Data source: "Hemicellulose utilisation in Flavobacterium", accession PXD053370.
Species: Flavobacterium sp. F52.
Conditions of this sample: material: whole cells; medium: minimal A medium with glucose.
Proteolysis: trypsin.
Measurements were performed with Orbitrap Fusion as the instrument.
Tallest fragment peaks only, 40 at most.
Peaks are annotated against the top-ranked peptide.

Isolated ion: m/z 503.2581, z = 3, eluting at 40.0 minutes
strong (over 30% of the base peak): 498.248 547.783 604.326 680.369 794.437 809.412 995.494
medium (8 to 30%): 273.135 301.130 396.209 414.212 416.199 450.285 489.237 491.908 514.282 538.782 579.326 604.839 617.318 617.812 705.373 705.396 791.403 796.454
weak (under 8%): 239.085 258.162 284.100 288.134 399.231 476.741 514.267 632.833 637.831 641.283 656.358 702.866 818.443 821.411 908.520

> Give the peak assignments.
mz,ion
450.285,y3 +FKR
579.326,y4 +E
680.369,y5 +T
809.412,y6 +E
995.494,y7 +W
498.248,y7(2+)
547.783,y8(2+) +V
604.326,y9(2+) +L
301.130,b2 +NW
414.212,b3 +L
791.403,y6-18
489.237,y7-18(2+)
538.782,y8-18(2+)
284.100,b2-17
396.209,b3-18
273.135,a2

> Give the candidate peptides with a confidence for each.
NWLVWETEFKR (99%)

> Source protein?
Histidine biosynthesis bifunctional protein HisB (hisB, A0AAC9D575, Flavobacterium anhuiense), residues 298 to 308.

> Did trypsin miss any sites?
missed=1; after K10.

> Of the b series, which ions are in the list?
b2 and b3.